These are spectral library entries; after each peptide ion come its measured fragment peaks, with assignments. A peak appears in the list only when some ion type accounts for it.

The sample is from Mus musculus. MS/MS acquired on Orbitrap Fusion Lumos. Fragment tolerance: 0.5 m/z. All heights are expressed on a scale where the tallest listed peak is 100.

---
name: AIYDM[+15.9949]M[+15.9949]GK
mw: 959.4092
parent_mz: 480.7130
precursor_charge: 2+
m_z: [129.09,136.03,147.07,157.06,185.14,204.19,351.16,463.26,498.06,613.13,776.28]
height: [30,65,26,100,22,29,14,8,11,11,8]
annotation: ["y1-H2O","immonium Y","y1","a2","b2","y2","y3","b4","y4","y5","y6"]
Match confidence: firm

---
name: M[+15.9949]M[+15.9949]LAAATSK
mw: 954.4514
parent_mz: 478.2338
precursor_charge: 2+
m_z: [129.17,147.10,216.10,217.09,234.13,295.16,335.24,380.21,406.25,408.16,461.15,548.24,661.30]
height: [100,96,15,16,37,29,31,12,35,18,15,41,17]
annotation: ["y1-H2O","y1","y2-H2O","y2-NH3","y2","b2","y3","a3","y4","b3","b4-H2O","y6","y7"]
Match confidence: firm